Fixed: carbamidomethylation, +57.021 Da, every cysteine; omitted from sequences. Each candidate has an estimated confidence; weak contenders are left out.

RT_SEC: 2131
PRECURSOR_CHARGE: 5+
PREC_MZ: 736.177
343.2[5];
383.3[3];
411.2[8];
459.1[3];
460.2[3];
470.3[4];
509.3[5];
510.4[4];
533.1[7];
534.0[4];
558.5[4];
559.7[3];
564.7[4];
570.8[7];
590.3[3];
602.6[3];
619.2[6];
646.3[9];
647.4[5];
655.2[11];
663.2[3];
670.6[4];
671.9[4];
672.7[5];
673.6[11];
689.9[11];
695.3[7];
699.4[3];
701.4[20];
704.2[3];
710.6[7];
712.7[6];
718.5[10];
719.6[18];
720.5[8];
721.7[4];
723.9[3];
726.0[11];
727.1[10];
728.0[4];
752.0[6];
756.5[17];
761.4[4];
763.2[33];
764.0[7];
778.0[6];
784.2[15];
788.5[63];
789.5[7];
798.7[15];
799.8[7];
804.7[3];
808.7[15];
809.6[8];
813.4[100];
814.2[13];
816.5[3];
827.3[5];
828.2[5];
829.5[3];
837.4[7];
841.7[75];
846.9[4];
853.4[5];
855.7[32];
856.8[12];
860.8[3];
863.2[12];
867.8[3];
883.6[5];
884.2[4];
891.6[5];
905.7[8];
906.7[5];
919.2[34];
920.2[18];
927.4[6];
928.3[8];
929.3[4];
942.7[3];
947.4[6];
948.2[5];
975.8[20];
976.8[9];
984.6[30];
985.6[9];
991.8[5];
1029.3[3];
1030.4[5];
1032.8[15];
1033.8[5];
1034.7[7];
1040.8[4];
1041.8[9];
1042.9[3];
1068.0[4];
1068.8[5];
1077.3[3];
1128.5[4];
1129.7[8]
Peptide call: EWIVENQVNRPRFNAIN[Deamidated]ASENEHQIEVVGRK (20%) / EWIVENQVNRPRFNAINASEN[Deamidated]EHQIEVVGRK (15%) / EWIVENQVNRPRFN[Deamidated]AINASENEHQIEVVGRK (10%) / EWIVENQVNRPRFNAINASENEHQ[Deamidated]IEVVGRK (10%) / something unlisted (45%)
Observed mass: 3675.849 Da
Annotation, assuming the first: 763.2 y13^2 | 855.7 y15^2 or y22^3 | 719.6 y12^2 or y19^3 | 798.7 y14^2 | 655.2 y11^2 | 718.5 b18^3 | 1041.8 b17^2 | 411.2 b3-H2O | 558.5 y5

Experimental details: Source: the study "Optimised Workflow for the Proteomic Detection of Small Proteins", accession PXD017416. Origin (species): Bacillus subtilis subsp. subtilis str. 168. Enzyme used for proteolysis: trypsin. Ions fragmented via CID. MS2 resolution: low (0.5 m/z tolerance).